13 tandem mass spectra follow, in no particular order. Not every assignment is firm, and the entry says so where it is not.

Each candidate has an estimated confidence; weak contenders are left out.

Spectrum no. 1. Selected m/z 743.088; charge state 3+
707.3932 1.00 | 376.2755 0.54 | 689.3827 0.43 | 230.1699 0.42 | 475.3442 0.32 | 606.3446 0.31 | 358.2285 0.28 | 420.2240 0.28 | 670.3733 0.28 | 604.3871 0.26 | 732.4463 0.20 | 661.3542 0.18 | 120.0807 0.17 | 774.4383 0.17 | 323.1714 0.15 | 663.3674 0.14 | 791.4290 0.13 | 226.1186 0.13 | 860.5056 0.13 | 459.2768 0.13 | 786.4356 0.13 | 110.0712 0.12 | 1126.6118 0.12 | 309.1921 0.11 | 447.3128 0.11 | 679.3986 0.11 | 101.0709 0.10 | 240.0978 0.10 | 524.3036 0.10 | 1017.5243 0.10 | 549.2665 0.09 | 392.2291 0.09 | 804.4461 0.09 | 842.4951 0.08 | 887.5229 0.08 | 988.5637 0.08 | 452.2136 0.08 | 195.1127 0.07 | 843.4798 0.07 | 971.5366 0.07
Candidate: (+229.16)-QTFTPPPQLQQQQ(+0.98)VK(+229.16)
Confidence: highly likely
Next best: none in contention
PTMs: a TMT 6/10/11-plex tag on the N-terminus, deamidation on Q13 and a TMT 6/10/11-plex tag on K15 | Share of listed intensity explained: 74%
Annotated peaks: 707.3932 b4, 376.2755 y1, 689.3827 b4-H2O, 230.1699 tag ion, 475.3442 y2, 606.3446 b3, 358.2285 b1, 420.2240 internal-PPPQ, 604.3871 y3, 732.4463 y4, 120.0807 imm F, 323.1714 internal-PPQ, 226.1186 internal-PQ, 860.5056 y5, 459.2768 b2, 786.4356 b5-H2O, 1126.6118 b8, 679.3986 a4, 101.0709 imm Q, 804.4461 b5, 988.5637 y6, 195.1127 internal-PP, 843.4798 y5-NH3, 971.5366 y6-NH3

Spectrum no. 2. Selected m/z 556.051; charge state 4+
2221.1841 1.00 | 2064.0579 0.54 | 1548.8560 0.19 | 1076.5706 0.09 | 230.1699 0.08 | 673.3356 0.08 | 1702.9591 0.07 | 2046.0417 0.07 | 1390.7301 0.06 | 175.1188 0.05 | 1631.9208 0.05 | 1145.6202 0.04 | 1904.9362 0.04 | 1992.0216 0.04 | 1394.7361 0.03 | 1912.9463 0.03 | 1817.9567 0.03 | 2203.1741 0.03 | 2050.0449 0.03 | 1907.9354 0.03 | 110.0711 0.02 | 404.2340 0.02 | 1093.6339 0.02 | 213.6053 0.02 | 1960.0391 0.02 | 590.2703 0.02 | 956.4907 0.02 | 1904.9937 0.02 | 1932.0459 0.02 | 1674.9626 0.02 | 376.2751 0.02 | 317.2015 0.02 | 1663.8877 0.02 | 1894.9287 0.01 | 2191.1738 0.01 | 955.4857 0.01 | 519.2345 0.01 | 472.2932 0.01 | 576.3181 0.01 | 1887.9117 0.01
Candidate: (+229.16)-SSPGN(+0.98)K(+229.16)DK(+229.16)EAPC(+57.02)SR
Confidence: almost certain
Next best: none in contention
PTMs: a TMT 6/10/11-plex tag on the N-terminus, deamidation on N5, a TMT 6/10/11-plex tag on K6, a TMT 6/10/11-plex tag on K8 and carbamidomethylation on C12 | Share of listed intensity explained: 63%
Annotated peaks: 2221.1841 precursor, 1548.8560 y9, 1076.5706 y7, 230.1699 tag ion, 673.3356 b5, 1702.9591 b10, 175.1188 y1, 1631.9208 b9, 1145.6202 b7, 1817.9567 y12, 404.2340 b2, 1960.0391 b12, 590.2703 y5, 1904.9937 y13, 1932.0459 a12, 1674.9626 a10, 317.2015 b1, 1663.8877 y10, 519.2345 y4

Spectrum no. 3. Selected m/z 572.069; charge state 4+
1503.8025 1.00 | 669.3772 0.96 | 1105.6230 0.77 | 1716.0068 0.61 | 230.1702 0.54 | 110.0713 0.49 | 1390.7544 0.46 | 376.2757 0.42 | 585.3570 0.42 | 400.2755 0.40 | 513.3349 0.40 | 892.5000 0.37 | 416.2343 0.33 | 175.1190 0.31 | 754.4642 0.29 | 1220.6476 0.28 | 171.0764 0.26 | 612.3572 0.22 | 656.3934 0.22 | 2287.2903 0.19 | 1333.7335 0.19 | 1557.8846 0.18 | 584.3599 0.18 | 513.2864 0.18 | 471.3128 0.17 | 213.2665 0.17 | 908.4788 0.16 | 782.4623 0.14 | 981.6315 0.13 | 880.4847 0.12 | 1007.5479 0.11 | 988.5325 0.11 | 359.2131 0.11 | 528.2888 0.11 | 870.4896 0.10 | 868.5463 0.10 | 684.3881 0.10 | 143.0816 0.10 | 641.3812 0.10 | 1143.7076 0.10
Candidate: (+229.16)-EGPVGLP(+15.99)GIDGRPGPIGPAGAR
Confidence: highly likely
Next best: none in contention
PTMs: a TMT 6/10/11-plex tag on the N-terminus and oxidation on P7 | Share of listed intensity explained: 60%
Annotated peaks: 1503.8025 y16, 669.3772 b5, 1105.6230 y12, 230.1702 tag ion, 1390.7544 y15, 892.5000 y10, 416.2343 b2, 175.1190 y1, 754.4642 a6, 1220.6476 y13, 171.0764 internal-P(+15.99)G, 612.3572 b4, 1333.7335 y14, 584.3599 a4, 513.2864 b3, 782.4623 b6, 359.2131 b1, 528.2888 y6, 870.4896 b16-H2O 2+, 143.0816 internal-P(+15.99)G-CO, 641.3812 a5

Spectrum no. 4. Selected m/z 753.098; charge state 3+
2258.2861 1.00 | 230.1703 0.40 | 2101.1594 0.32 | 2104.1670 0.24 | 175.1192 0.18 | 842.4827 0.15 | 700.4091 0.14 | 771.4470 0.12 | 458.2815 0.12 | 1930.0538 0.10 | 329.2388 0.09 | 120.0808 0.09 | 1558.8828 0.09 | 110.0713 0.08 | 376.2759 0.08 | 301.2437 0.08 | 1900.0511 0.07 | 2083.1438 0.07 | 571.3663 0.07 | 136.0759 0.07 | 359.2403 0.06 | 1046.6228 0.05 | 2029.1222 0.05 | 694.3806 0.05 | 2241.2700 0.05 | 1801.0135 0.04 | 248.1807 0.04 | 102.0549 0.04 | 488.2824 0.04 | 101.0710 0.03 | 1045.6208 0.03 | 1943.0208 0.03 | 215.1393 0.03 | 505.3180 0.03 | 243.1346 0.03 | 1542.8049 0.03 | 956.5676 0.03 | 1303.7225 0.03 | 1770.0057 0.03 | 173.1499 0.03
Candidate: (+229.16)-VELEAALQQ(+0.98)AK(+229.16)EELAR
Confidence: about even
Next best: (+229.16)-VELEAALQ(+0.98)QAK(+229.16)EELAR [about even]
The doubt is over which residue is modified.
Annotated peaks for the first candidate: 230.1703 tag ion, 175.1192 y1, 842.4827 b6, 700.4091 b4, 771.4470 b5, 458.2815 b2, 329.2388 b1, 301.2437 a1, 571.3663 b3, 359.2403 y3, 102.0549 imm E, 488.2824 y4, 101.0710 imm Q, 1045.6208 y7, 956.5676 y6-H2O, 1770.0057 b12

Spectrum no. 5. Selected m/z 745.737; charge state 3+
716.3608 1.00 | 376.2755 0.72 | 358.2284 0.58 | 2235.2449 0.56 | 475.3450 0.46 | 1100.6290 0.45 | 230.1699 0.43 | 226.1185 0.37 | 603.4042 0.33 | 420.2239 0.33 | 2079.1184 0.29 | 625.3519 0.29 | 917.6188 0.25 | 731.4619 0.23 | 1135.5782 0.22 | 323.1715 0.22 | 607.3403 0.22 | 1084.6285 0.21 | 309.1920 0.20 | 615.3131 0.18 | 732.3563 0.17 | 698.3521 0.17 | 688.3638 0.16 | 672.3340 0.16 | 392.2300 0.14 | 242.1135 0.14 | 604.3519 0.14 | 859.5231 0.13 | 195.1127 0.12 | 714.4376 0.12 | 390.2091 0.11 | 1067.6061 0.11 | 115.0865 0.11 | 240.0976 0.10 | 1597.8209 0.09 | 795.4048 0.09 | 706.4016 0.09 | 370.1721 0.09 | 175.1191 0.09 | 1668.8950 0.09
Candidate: (+229.16)-QPC(+57.02)TPPPQP(+15.99)QQQQVK(+229.16)
Confidence: about even
Next best: (+229.16)-QPC(+57.02)TPP(+15.99)PQPQQQQVK(+229.16) [less likely]; (+229.16)-QPC(+57.02)TPPP(+15.99)QPQQQQVK(+229.16) [less likely]
The doubt is over which residue is modified.
Annotated peaks for the first candidate: 716.3608 b4, 376.2755 y1, 358.2284 b1, 475.3450 y2, 1100.6290 y7, 230.1699 tag ion, 226.1185 internal-PQ, 603.4042 y3, 420.2239 internal-PPPQ, 731.4619 y4, 1135.5782 b8, 323.1715 internal-PPQ, 615.3131 b3, 698.3521 b4-H2O, 688.3638 a4, 242.1135 internal-QP(+15.99), 859.5231 y5, 195.1127 internal-PP, 714.4376 y4-NH3, 795.4048 b5-H2O, 370.1721 internal-QP(+15.99)Q

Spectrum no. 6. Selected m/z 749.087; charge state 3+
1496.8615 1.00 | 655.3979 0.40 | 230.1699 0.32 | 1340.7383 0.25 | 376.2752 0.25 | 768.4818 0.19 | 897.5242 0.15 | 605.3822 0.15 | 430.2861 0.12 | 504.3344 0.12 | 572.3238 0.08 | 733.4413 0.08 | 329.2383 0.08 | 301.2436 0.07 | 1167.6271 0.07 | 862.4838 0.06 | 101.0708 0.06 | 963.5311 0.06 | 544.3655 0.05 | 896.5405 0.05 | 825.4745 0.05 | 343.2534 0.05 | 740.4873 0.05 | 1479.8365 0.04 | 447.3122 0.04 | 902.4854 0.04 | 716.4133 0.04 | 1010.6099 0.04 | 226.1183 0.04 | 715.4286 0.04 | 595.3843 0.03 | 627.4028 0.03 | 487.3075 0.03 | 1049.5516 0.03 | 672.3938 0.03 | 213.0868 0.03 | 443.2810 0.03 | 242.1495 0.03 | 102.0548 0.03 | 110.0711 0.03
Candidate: (+229.16)-ISPQIQ(+0.98)LSGQTEQTQK(+229.16)
Confidence: highly likely
Next best: none in contention
PTMs: a TMT 6/10/11-plex tag on the N-terminus, deamidation on Q6 and a TMT 6/10/11-plex tag on K16 | Share of listed intensity explained: 53%
Annotated peaks: 655.3979 b4, 230.1699 tag ion, 376.2752 y1, 768.4818 b5, 897.5242 b6, 605.3822 y3, 430.2861 b2, 504.3344 y2, 733.4413 y4, 862.4838 y5, 101.0708 imm Q, 963.5311 y6, 343.2534 b1, 740.4873 a5, 716.4133 y4-NH3, 1010.6099 b7, 226.1183 internal-PQ, 715.4286 y4-H2O, 627.4028 a4, 487.3075 y2-NH3, 242.1495 internal-QI, 102.0548 imm E

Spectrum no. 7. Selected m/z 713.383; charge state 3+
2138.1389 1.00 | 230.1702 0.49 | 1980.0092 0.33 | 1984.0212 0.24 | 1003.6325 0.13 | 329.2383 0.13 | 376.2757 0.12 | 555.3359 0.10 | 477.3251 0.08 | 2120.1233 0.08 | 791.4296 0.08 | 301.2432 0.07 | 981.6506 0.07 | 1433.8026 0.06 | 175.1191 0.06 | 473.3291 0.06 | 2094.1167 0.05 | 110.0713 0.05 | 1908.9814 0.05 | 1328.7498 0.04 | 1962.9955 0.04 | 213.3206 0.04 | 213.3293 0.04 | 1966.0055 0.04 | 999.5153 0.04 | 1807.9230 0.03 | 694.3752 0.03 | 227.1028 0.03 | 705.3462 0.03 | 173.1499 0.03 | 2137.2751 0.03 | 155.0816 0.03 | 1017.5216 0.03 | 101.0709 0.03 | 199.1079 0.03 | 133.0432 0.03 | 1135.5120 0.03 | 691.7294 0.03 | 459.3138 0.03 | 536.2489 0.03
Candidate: (+229.16)-TMQDSVEDFK(+229.16)TK(+229.16) plus a sodium ion in place of a proton (+21.982 Da), site not determined
Confidence: about even
Next best: none in contention
Annotated peaks: 2138.1389 precursor, 230.1702 tag ion, 376.2757 y1, 477.3251 y2, 981.6506 y4, 1433.8026 y8, 1328.7498 y7-H2O, 1807.9230 y11, 705.3462 b4, 101.0709 imm Q, 459.3138 y2-H2O

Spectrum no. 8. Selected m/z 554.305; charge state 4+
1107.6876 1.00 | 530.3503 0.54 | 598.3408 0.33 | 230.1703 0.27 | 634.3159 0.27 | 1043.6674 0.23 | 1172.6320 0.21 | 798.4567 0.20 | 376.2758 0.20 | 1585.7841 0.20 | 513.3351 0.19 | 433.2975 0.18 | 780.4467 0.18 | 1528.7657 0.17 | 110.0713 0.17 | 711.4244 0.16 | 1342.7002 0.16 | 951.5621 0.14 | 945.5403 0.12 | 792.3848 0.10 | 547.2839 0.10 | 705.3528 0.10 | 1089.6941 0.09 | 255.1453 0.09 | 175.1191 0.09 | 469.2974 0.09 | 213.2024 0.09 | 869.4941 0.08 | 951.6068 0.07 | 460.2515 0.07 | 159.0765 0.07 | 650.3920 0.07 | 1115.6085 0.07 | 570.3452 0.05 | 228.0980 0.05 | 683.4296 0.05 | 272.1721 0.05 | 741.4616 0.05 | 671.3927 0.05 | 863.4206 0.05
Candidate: (+229.16)-GDK(+229.16)GEP(+15.99)GGP(+15.99)GADGVPGK(+229.16)
Confidence: more likely than not
Next best: none in contention
Annotated peaks: 530.3503 y3, 230.1703 tag ion, 1172.6320 b8, 376.2758 y1, 1585.7841 b13, 433.2975 y2, 1528.7657 b12, 1342.7002 b10, 945.5403 b5, 1115.6085 b7, 228.0980 internal-P(+15.99)GG, 741.4616 b3-H2O

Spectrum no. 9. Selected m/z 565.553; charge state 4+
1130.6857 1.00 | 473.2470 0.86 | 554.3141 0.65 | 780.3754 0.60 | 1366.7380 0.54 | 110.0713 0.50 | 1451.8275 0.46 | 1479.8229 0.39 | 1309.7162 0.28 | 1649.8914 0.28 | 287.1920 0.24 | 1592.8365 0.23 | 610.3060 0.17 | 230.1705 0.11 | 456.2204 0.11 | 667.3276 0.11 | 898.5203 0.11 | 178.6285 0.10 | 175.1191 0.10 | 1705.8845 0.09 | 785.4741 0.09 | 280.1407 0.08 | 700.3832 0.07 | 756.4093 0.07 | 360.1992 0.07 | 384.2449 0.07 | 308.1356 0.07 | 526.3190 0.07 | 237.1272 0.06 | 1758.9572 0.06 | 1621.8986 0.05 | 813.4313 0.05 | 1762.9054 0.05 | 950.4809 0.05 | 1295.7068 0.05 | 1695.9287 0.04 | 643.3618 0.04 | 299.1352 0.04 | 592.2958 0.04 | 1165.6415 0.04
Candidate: (+229.16)-GPP(+15.99)GP(+15.99)P(+15.99)GK(+229.16)DGLP(+15.99)GHP(+15.99)GQR
Confidence: more likely than not
Next best: none in contention
Annotated peaks: 473.2470 y4, 554.3141 b4, 780.3754 y7, 1366.7380 b10, 110.0713 imm H, 1451.8275 a11, 1479.8229 b11, 1309.7162 b9, 1649.8914 b13, 287.1920 b1, 1592.8365 y13, 610.3060 y5, 230.1705 tag ion, 456.2204 y4-NH3, 667.3276 y6, 175.1191 y1, 1705.8845 y14, 700.3832 internal-P(+15.99)GK(+229.16)DG, 756.4093 internal-P(+15.99)P(+15.99)GK(+229.16)D, 360.1992 y3, 384.2449 b2, 308.1356 internal-P(+15.99)GH, 526.3190 a4, 237.1272 y4 2+, 1621.8986 a13, 813.4313 internal-P(+15.99)P(+15.99)GK(+229.16)DG, 1762.9054 y15, 950.4809 y9, 643.3618 internal-P(+15.99)GK(+229.16)D, 299.1352 internal-P(+15.99)GQ

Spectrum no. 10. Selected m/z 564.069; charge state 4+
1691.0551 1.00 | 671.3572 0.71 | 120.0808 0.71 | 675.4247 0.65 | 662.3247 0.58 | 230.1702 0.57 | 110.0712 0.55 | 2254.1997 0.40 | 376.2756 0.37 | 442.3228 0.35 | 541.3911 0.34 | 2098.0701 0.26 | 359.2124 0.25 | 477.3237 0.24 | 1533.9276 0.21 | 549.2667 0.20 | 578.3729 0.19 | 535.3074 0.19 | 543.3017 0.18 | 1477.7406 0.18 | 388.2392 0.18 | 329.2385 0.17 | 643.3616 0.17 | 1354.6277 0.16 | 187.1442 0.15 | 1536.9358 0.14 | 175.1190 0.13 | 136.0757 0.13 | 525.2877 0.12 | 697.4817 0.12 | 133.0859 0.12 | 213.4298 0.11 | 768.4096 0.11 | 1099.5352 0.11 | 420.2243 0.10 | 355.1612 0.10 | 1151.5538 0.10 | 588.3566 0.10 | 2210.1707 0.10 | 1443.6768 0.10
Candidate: (+229.16)-Q(+0.98)PSQPPPQEIFVPTTK(+229.16)
Confidence: almost certain
Next best: none in contention
PTMs: a TMT 6/10/11-plex tag on the N-terminus, deamidation on Q1 and a TMT 6/10/11-plex tag on K16 | Share of listed intensity explained: 44%
Annotated peaks: 671.3572 b4, 120.0808 imm F, 675.4247 y4, 230.1702 tag ion, 376.2756 y1, 359.2124 b1, 477.3237 y2, 549.2667 internal-PPPQE, 578.3729 y3, 543.3017 b3, 643.3616 a4, 525.2877 b3-H2O, 768.4096 b5, 420.2243 internal-QPPP, 355.1612 internal-PQE

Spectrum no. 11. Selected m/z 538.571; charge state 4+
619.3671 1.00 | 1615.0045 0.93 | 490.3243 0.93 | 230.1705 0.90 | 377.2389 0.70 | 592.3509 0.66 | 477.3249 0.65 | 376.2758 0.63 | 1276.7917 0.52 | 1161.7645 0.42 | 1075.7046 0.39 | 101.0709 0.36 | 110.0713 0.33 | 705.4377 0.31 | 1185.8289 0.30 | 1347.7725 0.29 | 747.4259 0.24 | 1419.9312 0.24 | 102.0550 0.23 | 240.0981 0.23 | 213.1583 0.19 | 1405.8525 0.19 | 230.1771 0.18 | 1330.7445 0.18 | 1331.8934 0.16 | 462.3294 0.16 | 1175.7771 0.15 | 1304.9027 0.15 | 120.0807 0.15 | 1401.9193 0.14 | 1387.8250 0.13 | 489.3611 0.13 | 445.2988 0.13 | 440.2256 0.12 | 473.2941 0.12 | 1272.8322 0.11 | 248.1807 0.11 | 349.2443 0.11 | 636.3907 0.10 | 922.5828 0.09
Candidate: (+229.16)-FLEQQN(+0.98)K(+229.16)VLDTK(+229.16)
Confidence: highly likely
Next best: (+229.16)-FLEQQ(+0.98)NK(+229.16)VLDTK(+229.16) [less likely]
The doubt is over which residue is modified.
PTMs: a TMT 6/10/11-plex tag on the N-terminus, deamidation on N6, a TMT 6/10/11-plex tag on K7 and a TMT 6/10/11-plex tag on K12 | Share of listed intensity explained: 69%
Annotated peaks for the first candidate: 619.3671 b3, 490.3243 b2, 230.1705 tag ion, 377.2389 b1, 592.3509 y3, 477.3249 y2, 376.2758 y1, 1276.7917 y7, 1161.7645 y6, 101.0709 imm Q, 705.4377 y4, 1347.7725 b7, 747.4259 b4, 102.0550 imm E, 213.1583 internal-VL, 1330.7445 b7-NH3, 462.3294 a2, 120.0807 imm F, 1387.8250 y8-NH3, 445.2988 internal-N(+0.98)K(+229.16)-CO, 473.2941 internal-N(+0.98)K(+229.16), 349.2443 a1

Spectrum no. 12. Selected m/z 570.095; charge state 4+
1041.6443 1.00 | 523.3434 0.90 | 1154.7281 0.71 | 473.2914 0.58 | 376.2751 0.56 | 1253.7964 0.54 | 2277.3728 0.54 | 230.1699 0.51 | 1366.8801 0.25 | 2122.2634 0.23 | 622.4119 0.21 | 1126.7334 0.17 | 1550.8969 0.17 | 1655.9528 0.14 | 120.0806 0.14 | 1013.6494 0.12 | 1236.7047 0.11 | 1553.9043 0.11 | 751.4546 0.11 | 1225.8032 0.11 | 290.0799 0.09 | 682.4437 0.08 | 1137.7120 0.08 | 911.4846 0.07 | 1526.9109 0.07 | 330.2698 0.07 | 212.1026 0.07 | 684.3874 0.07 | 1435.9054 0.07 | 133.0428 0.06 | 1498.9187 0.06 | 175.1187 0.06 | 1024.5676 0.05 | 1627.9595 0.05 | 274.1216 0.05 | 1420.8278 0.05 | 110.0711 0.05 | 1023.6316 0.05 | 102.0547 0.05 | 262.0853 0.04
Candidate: K(+229.16)DPNK(+229.16)LVLC(+57.02)EVFK(+229.16)
Confidence: highly likely
Next best: (+229.16)-KDPNK(+229.16)LVLC(+57.02)EVFK(+229.16) [less likely]
The doubt is over which residue is modified.
PTMs: a TMT 6/10/11-plex tag on K1, a TMT 6/10/11-plex tag on K5, carbamidomethylation on C9 and a TMT 6/10/11-plex tag on K13 | Share of listed intensity explained: 84%
Annotated peaks for the first candidate: 1041.6443 b5, 523.3434 y2, 1154.7281 b6, 473.2914 b2, 376.2751 y1, 1253.7964 b7, 230.1699 tag ion, 1366.8801 b8, 622.4119 y3, 1126.7334 a6, 1655.9528 b10, 120.0806 imm F, 1013.6494 a5, 751.4546 y4, 1225.8032 a7, 290.0799 internal-C(+57.02)E, 682.4437 internal-PNK(+229.16)L, 1137.7120 b6-NH3, 911.4846 y5, 1526.9109 b9, 330.2698 a1, 212.1026 internal-PN, 684.3874 b4, 133.0428 imm C(cam), 1498.9187 a9, 1024.5676 y6, 1627.9595 a10, 274.1216 internal-LC(+57.02), 1023.6316 b5-H2O, 102.0547 imm E, 262.0853 internal-C(+57.02)E-CO

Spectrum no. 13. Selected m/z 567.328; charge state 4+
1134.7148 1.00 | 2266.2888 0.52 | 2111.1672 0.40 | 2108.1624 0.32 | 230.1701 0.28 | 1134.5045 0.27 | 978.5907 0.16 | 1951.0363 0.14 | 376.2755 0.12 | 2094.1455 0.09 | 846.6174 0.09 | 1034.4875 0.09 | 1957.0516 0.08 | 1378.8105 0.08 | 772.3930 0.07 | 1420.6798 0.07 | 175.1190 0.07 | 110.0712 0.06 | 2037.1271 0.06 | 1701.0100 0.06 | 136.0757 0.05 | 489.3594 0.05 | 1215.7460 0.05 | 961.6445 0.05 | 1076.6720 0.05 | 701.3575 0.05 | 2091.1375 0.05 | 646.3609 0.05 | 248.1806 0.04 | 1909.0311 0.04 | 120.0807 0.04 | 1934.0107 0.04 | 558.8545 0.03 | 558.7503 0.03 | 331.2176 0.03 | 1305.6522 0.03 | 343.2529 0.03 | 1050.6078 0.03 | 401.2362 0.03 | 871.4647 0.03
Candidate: (+229.16)-GNFH(+15.99)AVYRDDLK(+229.16)K(+229.16)
Confidence: more likely than not
Next best: none in contention
Annotated peaks: 2266.2888 precursor, 230.1701 tag ion, 376.2755 y1, 846.6174 y3, 1378.8105 y7-NH3, 772.3930 b5, 1420.6798 b10, 110.0712 imm H, 136.0757 imm Y, 1215.7460 y6-NH3, 961.6445 y4, 1076.6720 y5, 701.3575 b4, 120.0807 imm F, 1305.6522 b9, 401.2362 b2, 871.4647 b6

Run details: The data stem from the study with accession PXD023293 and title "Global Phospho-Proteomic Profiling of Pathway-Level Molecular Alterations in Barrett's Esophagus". Species: Homo sapiens. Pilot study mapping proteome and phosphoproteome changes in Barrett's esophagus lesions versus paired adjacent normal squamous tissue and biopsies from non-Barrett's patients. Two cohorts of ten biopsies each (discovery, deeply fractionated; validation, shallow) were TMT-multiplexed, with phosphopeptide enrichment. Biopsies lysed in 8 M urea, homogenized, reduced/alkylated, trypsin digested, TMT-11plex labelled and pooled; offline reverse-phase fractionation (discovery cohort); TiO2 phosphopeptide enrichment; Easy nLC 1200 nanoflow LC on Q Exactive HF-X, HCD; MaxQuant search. Enzyme used for proteolysis: trypsin. Run on Q Exactive HF-X. Where isotope peaks gave a fragment's charge, it was converted to its singly charged m/z.